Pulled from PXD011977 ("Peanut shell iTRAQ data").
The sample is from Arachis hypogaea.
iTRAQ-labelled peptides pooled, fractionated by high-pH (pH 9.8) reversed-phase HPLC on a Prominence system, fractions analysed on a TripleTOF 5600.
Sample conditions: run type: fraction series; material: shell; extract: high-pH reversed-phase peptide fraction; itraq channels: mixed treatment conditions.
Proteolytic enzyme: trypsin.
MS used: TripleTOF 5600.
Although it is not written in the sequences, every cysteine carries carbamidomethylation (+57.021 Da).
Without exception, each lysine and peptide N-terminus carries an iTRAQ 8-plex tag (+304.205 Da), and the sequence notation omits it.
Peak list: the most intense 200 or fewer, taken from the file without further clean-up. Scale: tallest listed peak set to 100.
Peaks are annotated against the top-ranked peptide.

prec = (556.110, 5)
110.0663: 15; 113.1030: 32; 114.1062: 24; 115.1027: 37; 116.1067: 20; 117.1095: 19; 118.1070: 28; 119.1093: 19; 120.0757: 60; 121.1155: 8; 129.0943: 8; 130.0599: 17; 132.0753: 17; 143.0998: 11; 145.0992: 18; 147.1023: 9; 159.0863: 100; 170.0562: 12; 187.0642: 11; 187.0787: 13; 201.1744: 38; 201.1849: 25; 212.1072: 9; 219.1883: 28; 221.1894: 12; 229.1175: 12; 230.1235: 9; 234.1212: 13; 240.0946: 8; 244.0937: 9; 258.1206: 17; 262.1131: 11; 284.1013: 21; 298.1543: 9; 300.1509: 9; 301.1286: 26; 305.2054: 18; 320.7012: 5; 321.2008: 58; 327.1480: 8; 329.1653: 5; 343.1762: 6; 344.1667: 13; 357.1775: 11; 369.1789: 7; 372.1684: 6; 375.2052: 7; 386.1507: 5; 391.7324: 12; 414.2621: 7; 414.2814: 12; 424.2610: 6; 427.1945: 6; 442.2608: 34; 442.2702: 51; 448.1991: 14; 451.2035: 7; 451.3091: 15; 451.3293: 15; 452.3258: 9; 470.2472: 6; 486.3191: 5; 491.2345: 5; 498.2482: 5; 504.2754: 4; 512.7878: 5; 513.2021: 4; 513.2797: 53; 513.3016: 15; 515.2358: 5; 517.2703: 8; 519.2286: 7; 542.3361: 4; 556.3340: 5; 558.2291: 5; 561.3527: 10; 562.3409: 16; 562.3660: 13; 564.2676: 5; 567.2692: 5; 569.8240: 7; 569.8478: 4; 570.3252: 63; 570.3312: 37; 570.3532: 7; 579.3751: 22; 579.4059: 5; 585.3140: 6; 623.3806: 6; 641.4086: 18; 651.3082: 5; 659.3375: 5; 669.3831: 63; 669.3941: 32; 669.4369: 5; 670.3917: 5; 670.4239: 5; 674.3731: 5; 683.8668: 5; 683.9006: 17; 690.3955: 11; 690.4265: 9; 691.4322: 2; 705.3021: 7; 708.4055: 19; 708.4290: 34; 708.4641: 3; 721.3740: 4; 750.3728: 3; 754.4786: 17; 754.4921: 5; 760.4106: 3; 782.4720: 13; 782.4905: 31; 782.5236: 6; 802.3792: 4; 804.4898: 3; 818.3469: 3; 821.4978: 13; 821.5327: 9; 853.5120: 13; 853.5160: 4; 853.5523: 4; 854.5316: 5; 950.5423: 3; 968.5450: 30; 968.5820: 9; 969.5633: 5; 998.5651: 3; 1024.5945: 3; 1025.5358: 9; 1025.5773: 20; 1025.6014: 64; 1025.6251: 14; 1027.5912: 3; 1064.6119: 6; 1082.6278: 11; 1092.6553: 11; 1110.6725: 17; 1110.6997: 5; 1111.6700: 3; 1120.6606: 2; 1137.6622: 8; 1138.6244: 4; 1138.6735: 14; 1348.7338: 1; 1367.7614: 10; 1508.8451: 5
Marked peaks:
y1 +K	451.3091
y2 +Q	579.3751
y3 +E	708.4290
y4 +I	821.4978
y5 +F	968.5820
y6 +N	1082.6278
b1 +H	442.2702
b2 +A	513.3016
b3 +G	570.3312
b4 +V	669.3941
b5 +L	782.4905
b6 +A	853.5120
b7 +D	968.5450
b8 +G	1025.5773
b8²⁺	513.2797
b9 +L	1138.6735
b9²⁺	569.8240
b13	1508.8451
y2-NH3	562.3409
y3-H2O	690.3955
y4-NH3	804.4898
y6-H2O	1064.6119
b7-H2O	950.5423
b8-H2O²⁺	504.2754
b9-H2O	1120.6606
b11-H2O	1348.7338
a1	414.2814
a3	542.3361
internal ADG	244.0937
internal LADG	357.1775
internal AWN	372.1684
internal WNF	448.1991
tag reporter	113.1030
tag reporter	114.1062
tag reporter	115.1027
tag reporter	116.1067
tag reporter	117.1095
tag reporter	118.1070
tag reporter	119.1093
tag reporter	121.1155
b4+i	670.3917
ID: HAGVLADGLIDAAWNFIEQK
Confidence in the match: 99%
Matched intensity: 34%
Source protein: Acyl-CoA dehydrogenase IBR3 (Ahy_Scaffold6g108257, A0A444WQ05)
Taxon: Arachis hypogaea
Precursor neutral mass: 2775.514 Da
Order not fixed by the main ion series: I10-A13